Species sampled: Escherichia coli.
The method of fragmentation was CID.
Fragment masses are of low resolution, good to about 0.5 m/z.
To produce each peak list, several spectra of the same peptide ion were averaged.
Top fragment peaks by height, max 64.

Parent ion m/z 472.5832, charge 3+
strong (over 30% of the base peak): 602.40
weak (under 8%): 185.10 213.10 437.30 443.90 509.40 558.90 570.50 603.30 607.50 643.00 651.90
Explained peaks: 602.40: y11^2; 651.90: y12^2 +V; 213.10: b2 +IV; 643.00: y12-H2O^2; 185.10: a2
Proposed peptides:
- IVSVGM(ox)FEHVGPK [90%]
Mods: oxidation on M6; Monoisotopic mass: 1414.7279 Da; Bond coverage: 2 of 12; Source protein: Cyclopropane-fatty-acyl-phospholipid synthase (cfa, P0A9H7); Location: 232-244; Organism: Escherichia coli; Order taken from the database: S3-K13